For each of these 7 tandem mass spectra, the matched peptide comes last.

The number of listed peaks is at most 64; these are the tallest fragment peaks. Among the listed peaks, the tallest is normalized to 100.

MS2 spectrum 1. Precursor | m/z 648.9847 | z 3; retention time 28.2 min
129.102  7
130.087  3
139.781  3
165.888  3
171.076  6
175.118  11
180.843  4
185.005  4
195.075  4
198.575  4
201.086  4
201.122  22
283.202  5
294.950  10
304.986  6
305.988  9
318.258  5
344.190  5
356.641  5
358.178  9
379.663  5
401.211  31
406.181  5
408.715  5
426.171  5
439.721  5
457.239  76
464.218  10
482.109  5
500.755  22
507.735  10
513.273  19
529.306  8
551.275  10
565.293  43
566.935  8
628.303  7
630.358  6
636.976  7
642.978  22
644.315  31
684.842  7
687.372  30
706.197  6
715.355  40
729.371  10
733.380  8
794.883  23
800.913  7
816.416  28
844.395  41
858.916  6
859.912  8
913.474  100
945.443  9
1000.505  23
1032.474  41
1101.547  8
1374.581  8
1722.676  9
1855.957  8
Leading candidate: RDIQMAETSPEGTKPER (secure)
Modifications: none | Error: -2.5 ppm | Backbone bonds with an ion: 12 of 16 | Order taken from the database: R1-Q4, P15-E16
Fragment assignments:
y1: 175.118
AE internal: 201.086
y6++: 344.190
b6++: 358.178
y3: 401.211
y7++: 408.715
y8++: 457.239
b8-H2O++: 464.218
y9++: 500.755
b9-H2O++: 507.735
b4: 513.273
y4: 529.306
y10++: 551.275
y5: 630.358
precursor-H2O+++: 642.978
b5: 644.315
y6: 687.372
b6: 715.355
y7: 816.416
b7: 844.395
y8: 913.474
b8: 945.443
y9: 1000.505
b9: 1032.474
y10: 1101.547

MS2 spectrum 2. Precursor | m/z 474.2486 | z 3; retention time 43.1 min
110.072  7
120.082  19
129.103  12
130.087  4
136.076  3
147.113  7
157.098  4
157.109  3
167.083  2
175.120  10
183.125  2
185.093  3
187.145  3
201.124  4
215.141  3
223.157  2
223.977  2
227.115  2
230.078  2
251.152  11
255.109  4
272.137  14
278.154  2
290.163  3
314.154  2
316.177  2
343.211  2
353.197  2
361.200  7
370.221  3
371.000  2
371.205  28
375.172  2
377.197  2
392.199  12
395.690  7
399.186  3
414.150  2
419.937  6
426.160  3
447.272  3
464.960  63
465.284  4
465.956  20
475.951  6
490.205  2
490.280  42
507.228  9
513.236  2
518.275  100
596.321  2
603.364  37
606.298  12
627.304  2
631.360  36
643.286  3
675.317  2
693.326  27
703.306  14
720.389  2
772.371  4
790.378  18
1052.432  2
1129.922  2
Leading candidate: RDVFLPSVDNMK (secure)
Modifications: none | Error: +4.2 ppm | Backbone bonds with an ion: 10 of 11 | Order taken from the database: R1-D2
Fragment assignments:
imm. F: 120.082
y1-H2O: 129.103
y1-NH3: 130.087
y1: 147.113
PS-CO internal: 157.098
PS-H2O internal: 167.083
PS internal: 185.093
DN internal: 230.078
b2-NH3: 255.109
b2: 272.137
y2: 278.154
a3: 343.211
b3-H2O: 353.197
b3: 371.205
y3-NH3: 375.172
y3: 392.199
y7++: 395.690
PSVD internal: 399.186
y4-NH3: 490.205
a4: 490.280
y4: 507.228
PSVDN internal: 513.236
b4: 518.275
a5: 603.364
y5: 606.298
b5: 631.360
y6-H2O: 675.317
y6: 693.326
y7-H2O: 772.371
y7: 790.378

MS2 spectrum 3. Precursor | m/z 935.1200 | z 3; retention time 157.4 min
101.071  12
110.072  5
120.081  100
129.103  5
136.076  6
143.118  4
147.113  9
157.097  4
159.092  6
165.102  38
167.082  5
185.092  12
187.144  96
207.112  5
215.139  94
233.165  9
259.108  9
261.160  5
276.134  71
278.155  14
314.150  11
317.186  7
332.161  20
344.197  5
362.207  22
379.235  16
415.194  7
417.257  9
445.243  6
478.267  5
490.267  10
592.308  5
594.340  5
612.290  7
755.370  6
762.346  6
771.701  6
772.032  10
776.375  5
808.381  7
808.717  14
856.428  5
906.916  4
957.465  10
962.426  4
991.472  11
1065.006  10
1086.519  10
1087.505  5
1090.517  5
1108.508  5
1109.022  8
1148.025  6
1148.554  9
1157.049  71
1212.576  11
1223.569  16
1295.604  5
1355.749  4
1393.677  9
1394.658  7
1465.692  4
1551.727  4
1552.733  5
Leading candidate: TLFQPSFIGMESAGIHETTYNSIMK as its M+1 isotope (probable)
Modifications: none | Backbone bonds with an ion: 17 of 24 | Order taken from the database: T1-L2, I8-E11, S12-A13, G14-I15, S22-I23
Fragment assignments:
imm. Q: 101.071
imm. H: 110.072
imm. F: 120.081
y1-H2O: 129.103
imm. Y: 136.076
y1: 147.113
PS-CO internal: 157.097
PS-H2O internal: 167.082
PS internal: 185.092
a2: 187.144
b2: 215.139
LF-CO internal: 233.165
LF internal: 261.160
FQ internal: 276.134
y2: 278.155
PSF-H2O internal: 314.150
PSF internal: 332.161
b3-H2O: 344.197
b3: 362.207
PSFI internal: 445.243
y4: 478.267
b4: 490.267
y5: 592.308
y10++: 612.290
y6: 755.370
y14++: 776.375
y7: 856.428
y8: 957.465
y18++: 991.472
y19++: 1065.006
y9: 1086.519
y20++: 1108.508
y21-H2O++: 1148.025
y21-NH3++: 1148.554
y21++: 1157.049
y22-NH3++: 1212.576
y10: 1223.569
y12: 1393.677
y14: 1551.727
y14 13C: 1552.733

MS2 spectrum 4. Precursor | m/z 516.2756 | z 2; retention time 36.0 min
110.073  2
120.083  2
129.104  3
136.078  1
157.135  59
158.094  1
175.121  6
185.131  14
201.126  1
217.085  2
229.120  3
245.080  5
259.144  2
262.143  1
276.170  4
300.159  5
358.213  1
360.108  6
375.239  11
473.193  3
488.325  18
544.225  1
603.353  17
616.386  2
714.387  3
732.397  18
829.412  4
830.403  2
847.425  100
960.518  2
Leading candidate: AIDEDIVTR (secure)
Modifications: none | Error: +6.9 ppm | Backbone bonds with an ion: 8 of 8 | Order taken from the database: none
Fragment assignments:
a2: 157.135
y1-NH3: 158.094
y1: 175.121
b2: 185.131
VT internal: 201.126
DE-CO internal: 217.085
ID internal: 229.120
DE internal: 245.080
y2-NH3: 259.144
y2: 276.170
b3: 300.159
y3-NH3: 358.213
DED internal: 360.108
y3: 375.239
IDED internal: 473.193
y4: 488.325
y5: 603.353
y6-H2O: 714.387
y6: 732.397
y7-H2O: 829.412
y7-NH3: 830.403
y7: 847.425
y8: 960.518

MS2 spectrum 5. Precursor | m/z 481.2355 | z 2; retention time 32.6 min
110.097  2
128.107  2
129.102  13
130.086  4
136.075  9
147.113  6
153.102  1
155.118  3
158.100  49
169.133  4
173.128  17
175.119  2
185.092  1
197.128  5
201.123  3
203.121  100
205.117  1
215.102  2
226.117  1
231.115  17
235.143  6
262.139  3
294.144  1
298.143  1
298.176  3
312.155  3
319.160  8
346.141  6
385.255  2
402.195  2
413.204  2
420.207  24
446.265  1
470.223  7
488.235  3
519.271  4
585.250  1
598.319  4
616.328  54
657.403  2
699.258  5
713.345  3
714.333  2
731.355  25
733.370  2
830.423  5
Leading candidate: MVDPVTGDK (secure)
Modifications: none | Error: -2.3 ppm | Backbone bonds with an ion: 8 of 8 | Order taken from the database: none
Fragment assignments:
y1-H2O: 129.102
y1-NH3: 130.086
y1: 147.113
PV-CO internal: 169.133
VT-CO internal: 173.128
PV internal: 197.128
VT internal: 201.123
a2: 203.121
VD internal: 215.102
b2: 231.115
y2: 262.139
PVT internal: 298.176
VDP internal: 312.155
y3: 319.160
b3: 346.141
y4-H2O: 402.195
DPVT internal: 413.204
y4: 420.207
PVTGD internal: 470.223
y5: 519.271
y6-H2O: 598.319
y6: 616.328
y7-H2O: 713.345
y7-NH3: 714.333
y7: 731.355
y8: 830.423

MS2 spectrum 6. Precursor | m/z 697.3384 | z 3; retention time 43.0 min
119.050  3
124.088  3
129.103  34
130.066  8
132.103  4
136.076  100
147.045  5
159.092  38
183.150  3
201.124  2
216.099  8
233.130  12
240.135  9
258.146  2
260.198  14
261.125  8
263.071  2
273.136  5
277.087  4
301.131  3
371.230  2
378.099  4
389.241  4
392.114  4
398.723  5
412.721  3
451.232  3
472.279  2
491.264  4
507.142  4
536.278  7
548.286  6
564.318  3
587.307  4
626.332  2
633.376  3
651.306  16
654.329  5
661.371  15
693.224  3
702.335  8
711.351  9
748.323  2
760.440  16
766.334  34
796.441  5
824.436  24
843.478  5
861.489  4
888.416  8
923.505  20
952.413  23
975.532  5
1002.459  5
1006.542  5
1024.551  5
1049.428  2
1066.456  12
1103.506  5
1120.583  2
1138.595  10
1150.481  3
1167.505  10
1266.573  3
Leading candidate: YPIEHGIITNWDDM[+15.9949]EKI (secure)
Modifications: oxidation on M14 | Error: +5.1 ppm | Backbone bonds with an ion: 10 of 16 | Order taken from the database: Y1-P2, I3-I8
Fragment assignments:
y1: 132.103
imm. Y: 136.076
imm. W: 159.092
TN internal: 216.099
a2: 233.130
EK-H2O internal: 240.135
EK internal: 258.146
y2: 260.198
b2: 261.125
DM[+15.9949] internal: 263.071
NW-CO internal: 273.136
M[+15.9949]E internal: 277.087
NW internal: 301.131
y3-H2O: 371.230
DDM[+15.9949] internal: 378.099
y3: 389.241
DM[+15.9949]E internal: 392.114
y4-CH4SO: 472.279
DDM[+15.9949]E internal: 507.142
y4: 536.278
y5-CH4SO: 587.307
y5: 651.306
b11-NH3++: 654.329
y6-CH4SO: 702.335
b12-H2O++: 711.351
y6-H2O: 748.323
y6: 766.334
y7-CH4SO: 888.416
b8: 923.505
y7: 952.413
y8-CH4SO: 1002.459
b9-H2O: 1006.542
b9: 1024.551
y8-NH3: 1049.428
y8: 1066.456
y9-CH4SO: 1103.506
b10-H2O: 1120.583
b10: 1138.595
y9-NH3: 1150.481
y9: 1167.505

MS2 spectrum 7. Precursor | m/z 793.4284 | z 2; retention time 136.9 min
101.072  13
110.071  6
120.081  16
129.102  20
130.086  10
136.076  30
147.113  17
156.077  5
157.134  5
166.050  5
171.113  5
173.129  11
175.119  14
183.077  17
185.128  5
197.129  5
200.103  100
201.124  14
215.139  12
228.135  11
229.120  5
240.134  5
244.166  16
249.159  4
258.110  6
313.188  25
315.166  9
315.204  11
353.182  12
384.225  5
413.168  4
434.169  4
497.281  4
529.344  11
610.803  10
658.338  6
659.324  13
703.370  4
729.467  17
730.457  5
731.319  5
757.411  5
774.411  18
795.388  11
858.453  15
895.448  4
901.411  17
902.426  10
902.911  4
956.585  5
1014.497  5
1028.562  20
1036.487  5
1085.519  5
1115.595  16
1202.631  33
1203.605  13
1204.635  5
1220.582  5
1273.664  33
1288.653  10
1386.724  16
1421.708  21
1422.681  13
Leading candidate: AQIASSGLTVEVDAPK (secure)
Modifications: none | Error: +4.0 ppm | Backbone bonds with an ion: 11 of 15 | Order taken from the database: A1-Q2, G7-L8, E11-D13
Fragment assignments:
imm. Q: 101.072
y1-H2O: 129.102
y1-NH3: 130.086
y1: 147.113
IA-CO internal: 157.134
GL internal: 171.113
TV-CO internal: 173.129
b2-NH3: 183.077
IA internal: 185.128
LT-H2O internal: 197.129
b2: 200.103
TV internal: 201.124
LT internal: 215.139
VE internal: 229.120
y2: 244.166
b3: 313.188
y3: 315.204
b4: 384.225
y6: 658.338
y7: 757.411
y8: 858.453
y10: 1028.562
y11: 1115.595
y12: 1202.631
y13: 1273.664

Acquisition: Organism(s): Homo sapiens. Frag. method: HCD.